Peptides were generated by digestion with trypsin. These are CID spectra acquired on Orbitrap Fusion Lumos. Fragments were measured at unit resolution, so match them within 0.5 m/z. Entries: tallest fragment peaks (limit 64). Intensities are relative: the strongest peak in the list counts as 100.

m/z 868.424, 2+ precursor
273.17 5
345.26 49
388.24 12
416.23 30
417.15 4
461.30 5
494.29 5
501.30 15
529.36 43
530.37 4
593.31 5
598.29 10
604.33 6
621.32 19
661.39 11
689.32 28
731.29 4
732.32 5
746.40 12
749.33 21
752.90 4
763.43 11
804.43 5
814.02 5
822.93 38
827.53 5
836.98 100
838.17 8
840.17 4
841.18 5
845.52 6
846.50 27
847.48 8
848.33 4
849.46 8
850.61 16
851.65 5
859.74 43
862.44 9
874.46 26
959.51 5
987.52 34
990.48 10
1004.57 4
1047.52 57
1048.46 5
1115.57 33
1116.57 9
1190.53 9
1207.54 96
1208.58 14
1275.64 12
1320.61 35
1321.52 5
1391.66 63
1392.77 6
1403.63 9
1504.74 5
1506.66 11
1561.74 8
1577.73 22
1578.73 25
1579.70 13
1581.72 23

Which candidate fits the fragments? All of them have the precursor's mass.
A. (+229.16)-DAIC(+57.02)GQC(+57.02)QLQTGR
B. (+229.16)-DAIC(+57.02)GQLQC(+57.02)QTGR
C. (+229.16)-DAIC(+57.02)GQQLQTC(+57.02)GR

B; (+229.16)-DAIC(+57.02)GQLQC(+57.02)QTGR. Matching the b and y ions to the spectrum gives 18 for A, 22 for B and 17 for C.

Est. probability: 99%
Fragment ions:
y4	461.30
y5	621.32
y6	749.33
y7	862.44
y8	990.48
y9	1047.52
y10	1207.54
y11	1320.61
y12	1391.66
b1	345.26
b2	416.23
b3	529.36
b4	689.32
b5	746.40
b6	874.46
b7	987.52
b8	1115.57
b9	1275.64
b10	1403.63
b11	1504.74
b12	1561.74
y6-H2O	731.29
y6-NH3	732.32
y7-NH3	845.52
y10-NH3	1190.53
a2	388.24
a3	501.30
a4	661.39
a7	959.51
precursor-H2O²⁺	859.74
b2 M+1	417.15
b3 M+1	530.37
y9 M+1	1048.46
b8 M+1	1116.57
y10 M+1	1208.58
y11 M+1	1321.52
y12 M+1	1392.77